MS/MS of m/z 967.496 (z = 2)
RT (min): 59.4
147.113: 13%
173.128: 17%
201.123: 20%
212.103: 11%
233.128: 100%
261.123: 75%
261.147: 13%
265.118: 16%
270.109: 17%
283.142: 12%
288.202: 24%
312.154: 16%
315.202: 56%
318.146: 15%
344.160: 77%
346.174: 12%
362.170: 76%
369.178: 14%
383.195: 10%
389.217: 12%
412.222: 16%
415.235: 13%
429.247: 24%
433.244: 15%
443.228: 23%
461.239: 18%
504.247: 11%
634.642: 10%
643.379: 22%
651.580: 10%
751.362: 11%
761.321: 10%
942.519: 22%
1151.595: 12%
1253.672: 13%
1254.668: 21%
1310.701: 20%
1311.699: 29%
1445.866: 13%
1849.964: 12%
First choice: PYTVYGPDVAEVTLNPAK, probability 99%
PTMs: none; Molecular formula: C89H136N20O28; Calculated monoisotopic mass: 1932.9833 Da; Intensity explained: 78%; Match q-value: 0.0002; Protein match: Elongation factor 1-beta (MMYC01_202552, A0A175W804); Protein positions: 77-94; Neutral mass: 1932.977 Da; Order taken from the database: P1-Y2, P7-V9, A10-V12, T13-L14, P16-A17
Fragment assignments:
147.113: 13% y1
173.128: 17% ?
201.123: 20% y2-NH3
212.103: 11% int(NP)
233.128: 100% a2
261.123: 75% b2
261.147: 13% ?
265.118: 16% int(YT)
270.109: 17% int(GPD)
283.142: 12% int(NPA)
288.202: 24% ?
312.154: 16% int(PDV)
315.202: 56% y3
318.146: 15% int(YGP)
344.160: 77% b3-H2O
346.174: 12% ?
362.170: 76% b3
369.178: 14% int(GPDV)
383.195: 10% int(PDVA)
389.217: 12% ?
412.222: 16% y4-NH3
415.235: 13% ?
429.247: 24% y4
433.244: 15% a4
443.228: 23% b4-H2O
461.239: 18% b4
504.247: 11% ?
634.642: 10% ?
643.379: 22% y6
651.580: 10% ?
751.362: 11% ?
761.321: 10% ?
942.519: 22% y9
1151.595: 12% ?
1253.672: 13% y12
1254.668: 21% ?
1310.701: 20% y13
1311.699: 29% y13 isotope
1445.866: 13% ?
1849.964: 12% ?

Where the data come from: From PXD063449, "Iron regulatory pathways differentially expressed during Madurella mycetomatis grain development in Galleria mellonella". The biological source of the sample is Madurella mycetomatis. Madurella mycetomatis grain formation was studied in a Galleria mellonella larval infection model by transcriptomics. Conditions of this sample: strain: MM55; material: mycelia; treatment: iron limitation; time: 7 days; medium: iron-deplete yeast nitrogen base with glucose and glutamine, pH 6.5; extract: SDS lysate, FASP tryptic digest. The proteins were cleaved with trypsin. For these measurements the instrument was Q Exactive and fragmentation was done by HCD.